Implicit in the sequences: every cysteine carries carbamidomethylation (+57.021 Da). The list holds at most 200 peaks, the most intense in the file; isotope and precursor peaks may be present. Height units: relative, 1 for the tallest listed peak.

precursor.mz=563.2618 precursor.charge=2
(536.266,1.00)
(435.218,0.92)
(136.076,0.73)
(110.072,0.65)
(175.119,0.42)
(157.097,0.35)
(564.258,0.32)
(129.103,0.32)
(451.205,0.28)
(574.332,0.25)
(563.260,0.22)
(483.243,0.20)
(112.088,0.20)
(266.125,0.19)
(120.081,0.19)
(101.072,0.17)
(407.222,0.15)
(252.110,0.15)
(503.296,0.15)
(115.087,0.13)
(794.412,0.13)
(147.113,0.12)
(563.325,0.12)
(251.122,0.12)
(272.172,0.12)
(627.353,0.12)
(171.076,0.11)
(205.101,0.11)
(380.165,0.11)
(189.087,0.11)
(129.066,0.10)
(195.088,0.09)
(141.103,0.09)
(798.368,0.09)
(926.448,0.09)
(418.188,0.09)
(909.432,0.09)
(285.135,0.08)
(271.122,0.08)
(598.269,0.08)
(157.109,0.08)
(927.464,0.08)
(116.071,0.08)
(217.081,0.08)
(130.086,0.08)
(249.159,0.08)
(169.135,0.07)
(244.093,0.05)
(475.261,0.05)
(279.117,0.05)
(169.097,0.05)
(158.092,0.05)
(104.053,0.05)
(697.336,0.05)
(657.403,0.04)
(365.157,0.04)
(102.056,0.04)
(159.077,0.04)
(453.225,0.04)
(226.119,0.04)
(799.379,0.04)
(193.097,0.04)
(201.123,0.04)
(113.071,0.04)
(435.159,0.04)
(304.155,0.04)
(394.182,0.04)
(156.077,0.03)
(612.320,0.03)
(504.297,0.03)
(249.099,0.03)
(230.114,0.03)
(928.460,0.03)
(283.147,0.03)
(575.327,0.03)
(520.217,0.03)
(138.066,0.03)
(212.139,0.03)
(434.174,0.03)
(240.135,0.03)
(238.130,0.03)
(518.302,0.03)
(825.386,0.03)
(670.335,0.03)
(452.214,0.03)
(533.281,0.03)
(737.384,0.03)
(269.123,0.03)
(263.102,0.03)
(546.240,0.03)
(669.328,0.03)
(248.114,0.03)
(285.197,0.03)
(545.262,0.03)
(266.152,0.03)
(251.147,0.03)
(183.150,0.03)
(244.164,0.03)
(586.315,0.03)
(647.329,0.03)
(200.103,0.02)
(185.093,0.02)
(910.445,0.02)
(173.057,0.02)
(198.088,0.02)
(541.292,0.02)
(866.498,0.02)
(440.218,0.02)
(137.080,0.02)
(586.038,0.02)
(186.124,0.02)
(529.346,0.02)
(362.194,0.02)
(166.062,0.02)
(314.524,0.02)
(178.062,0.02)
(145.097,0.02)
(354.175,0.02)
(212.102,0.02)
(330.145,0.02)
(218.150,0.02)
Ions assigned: 175.119: y1 +R, 503.296: y5, 574.332: y6 +A, 737.384: y7 +Y, 794.412: y8 +G, 909.432: y9 +D, 217.081: b2 +TD, 157.109: y1-H2O, 158.092: y1-NH3, 189.087: a2, 563.260: precursor++, 112.088: imm. R-NH3, 136.076: imm. Y, 137.080: imm. Y 13C, 504.297: y5 13C
Assignment: TDDGYAGATVR [very high, 99%]
Mods: none; Chemical formula: C46H72N14O19; Monoisotopic mass: 1124.5098 Da; Share of listed intensity explained: 22%; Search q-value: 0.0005

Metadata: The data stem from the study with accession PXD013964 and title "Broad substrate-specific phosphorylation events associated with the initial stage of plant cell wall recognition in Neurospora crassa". Organism of origin: Neurospora crassa. Sample details: strain: FGSC 2489; genotype: wild type; medium: Vogel's salts, pre-grown on 2% sucrose; treatment: D-galacturonic acid + L-rhamnose; dose: 1 mM each; time: 2 minute. The peptides result from digestion with trypsin. MS used: Q Exactive.